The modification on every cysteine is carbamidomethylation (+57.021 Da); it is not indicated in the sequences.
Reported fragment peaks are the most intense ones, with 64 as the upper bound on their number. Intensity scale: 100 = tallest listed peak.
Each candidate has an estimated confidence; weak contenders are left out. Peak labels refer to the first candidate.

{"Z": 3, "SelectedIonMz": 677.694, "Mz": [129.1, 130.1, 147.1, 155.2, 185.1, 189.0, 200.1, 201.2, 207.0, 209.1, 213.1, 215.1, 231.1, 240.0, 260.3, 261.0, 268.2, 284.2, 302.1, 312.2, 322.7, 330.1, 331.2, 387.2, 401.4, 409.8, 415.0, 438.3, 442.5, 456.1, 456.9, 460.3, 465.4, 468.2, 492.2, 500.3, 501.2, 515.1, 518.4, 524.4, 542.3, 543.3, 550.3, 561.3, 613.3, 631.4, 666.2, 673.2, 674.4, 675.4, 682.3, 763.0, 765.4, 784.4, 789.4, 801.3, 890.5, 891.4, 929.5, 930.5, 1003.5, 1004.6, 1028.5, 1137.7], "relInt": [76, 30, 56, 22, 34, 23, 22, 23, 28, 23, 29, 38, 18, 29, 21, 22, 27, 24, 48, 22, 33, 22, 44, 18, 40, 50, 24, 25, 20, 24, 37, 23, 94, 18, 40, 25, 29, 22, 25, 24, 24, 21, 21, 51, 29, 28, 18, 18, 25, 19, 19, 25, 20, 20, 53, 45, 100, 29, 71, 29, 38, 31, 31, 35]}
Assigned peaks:
- 129.1: y1-H2O
- 147.1: y1
- 213.1: b2-NH3
- 260.3: y2
- 284.2: b3-NH3
- 331.2: y3
- 401.4: b7(2+)
- 438.3: b4
- 460.3: y4
- 465.4: b8(2+)
- 561.3: y5
- 674.4: y6
- 784.4: b7-NH3
- 789.4: y7
- 801.3: b7
- 890.5: y8
- 891.4: y8 iso1
- 929.5: b8
- 930.5: b8 iso1
- 1003.5: y9
- 1028.5: b9
Suggested sequence: KTAHSFEQVLTDITEAIK - 0.99
Theoretical neutral mass: 2030.0684 Da
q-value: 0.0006

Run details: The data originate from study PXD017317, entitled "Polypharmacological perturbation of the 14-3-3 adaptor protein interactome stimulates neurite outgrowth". The sample derives from Rattus norvegicus. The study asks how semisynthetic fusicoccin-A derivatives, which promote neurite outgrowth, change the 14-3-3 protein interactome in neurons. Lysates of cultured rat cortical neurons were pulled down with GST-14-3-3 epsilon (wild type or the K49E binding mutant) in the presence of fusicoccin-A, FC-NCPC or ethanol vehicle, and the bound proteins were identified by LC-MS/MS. The peptides come from proteins digested with trypsin. The instrument was Orbitrap Fusion. Low-resolution MS/MS; allow 0.5 m/z on fragment masses.